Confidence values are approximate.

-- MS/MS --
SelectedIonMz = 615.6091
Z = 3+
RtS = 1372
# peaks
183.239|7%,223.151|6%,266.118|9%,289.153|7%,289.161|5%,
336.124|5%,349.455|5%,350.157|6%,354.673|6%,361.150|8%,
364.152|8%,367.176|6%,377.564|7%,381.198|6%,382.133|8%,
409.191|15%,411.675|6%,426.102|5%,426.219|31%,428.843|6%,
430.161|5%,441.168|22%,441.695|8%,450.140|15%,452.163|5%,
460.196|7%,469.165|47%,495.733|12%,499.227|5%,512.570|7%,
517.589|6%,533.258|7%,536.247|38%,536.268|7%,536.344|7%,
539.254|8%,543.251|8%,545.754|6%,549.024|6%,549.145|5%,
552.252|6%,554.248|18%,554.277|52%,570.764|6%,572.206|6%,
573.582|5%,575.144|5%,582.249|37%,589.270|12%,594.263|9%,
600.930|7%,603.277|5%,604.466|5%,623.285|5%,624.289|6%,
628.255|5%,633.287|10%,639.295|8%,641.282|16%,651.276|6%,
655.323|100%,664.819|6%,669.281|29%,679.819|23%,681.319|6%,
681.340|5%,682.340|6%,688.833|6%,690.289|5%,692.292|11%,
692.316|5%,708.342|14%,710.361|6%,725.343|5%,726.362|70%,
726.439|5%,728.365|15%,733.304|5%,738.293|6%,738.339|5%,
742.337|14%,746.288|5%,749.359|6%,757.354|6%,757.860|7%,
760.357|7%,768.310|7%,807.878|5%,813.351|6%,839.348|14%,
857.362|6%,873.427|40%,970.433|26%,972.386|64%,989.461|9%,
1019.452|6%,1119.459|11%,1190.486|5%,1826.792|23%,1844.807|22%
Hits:
1. DDTHLSSTDFATQHNR	99%
Modified residues: none
Formula: C75H113N25O30
Calculated monoisotopic mass: 1843.8085 Da
Error: -1.6 ppm
Explained intensity: 59%
Protein match: Multiple inositol polyphosphate phosphatase 1 (LOC109108028, A0A9Q9VIG5)
Residues: 369-384
Measured neutral mass: 1843.805 Da
Fragment ions: 655.323 y_5, 726.362 y_6, 972.386 b_9, 554.277 y_4, 469.165 b_4, 873.427 y_7, 536.247 y_9-18^2, 582.249 b_5, 426.219 y_3, 669.281 b_6, 970.433 y_8-18, 679.819 y_12-18^2, 1844.807 parent, 441.168 a_4, 641.282 a_6, 409.191 y_3-17, 708.342 y_6-18, 839.348 b_8-18, 1119.459 b_10, 757.860 y_13^2 isotope, 536.268 y_4-18, 688.833 y_12^2, 857.362 b_8, 757.354 y_13^2, 651.276 b_6-18, 738.293 b_7-18, 623.285 y_11-18^2, 807.878 y_14^2, 289.161 y_2, 1190.486 b_11

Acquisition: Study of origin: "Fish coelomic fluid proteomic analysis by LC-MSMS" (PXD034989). Peptides were produced with trypsin as the protease. What were the spectra measured on? timsTOF Pro.